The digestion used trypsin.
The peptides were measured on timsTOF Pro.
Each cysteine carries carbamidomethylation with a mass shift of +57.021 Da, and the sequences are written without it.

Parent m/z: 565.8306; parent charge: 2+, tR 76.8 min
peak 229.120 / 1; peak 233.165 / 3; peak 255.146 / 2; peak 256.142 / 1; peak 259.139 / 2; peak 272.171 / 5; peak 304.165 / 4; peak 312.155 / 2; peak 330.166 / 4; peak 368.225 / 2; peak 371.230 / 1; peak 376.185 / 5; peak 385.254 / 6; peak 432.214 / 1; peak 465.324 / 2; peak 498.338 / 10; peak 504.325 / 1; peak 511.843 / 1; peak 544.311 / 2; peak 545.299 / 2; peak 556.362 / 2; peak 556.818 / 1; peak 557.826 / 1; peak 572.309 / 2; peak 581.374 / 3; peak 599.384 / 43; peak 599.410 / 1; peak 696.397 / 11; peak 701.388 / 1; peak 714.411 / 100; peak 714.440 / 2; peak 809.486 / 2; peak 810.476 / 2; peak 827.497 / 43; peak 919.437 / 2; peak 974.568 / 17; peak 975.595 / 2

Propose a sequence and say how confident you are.
GVFLDTILPR
Conf.: 0.99
Other contenders: none

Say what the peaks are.
255.146: y2-17, 272.171: y2, 304.165: b3, 312.155: int LDT-18, 330.166: int LDT, 368.225: y3-17, 376.185: int FLD, 385.254: y3, 498.338: y4, 556.818: precursor-18^2, 581.374: y5-18, 599.384: y5, 696.397: y6-18, 714.411: y6, 809.486: y7-18, 810.476: y7-17, 827.497: y7, 974.568: y8

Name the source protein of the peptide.
Metalloendopeptidase (TLL2, F1MF35), residues 314 to 323.

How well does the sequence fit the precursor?
The error is -2.6 ppm relative to the theoretical m/z of 565.8320.

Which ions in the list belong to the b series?
b3.

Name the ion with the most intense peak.
The ion at m/z 714.411 is y6, corresponding to the last 6 residues (DTILPR), charge 1+.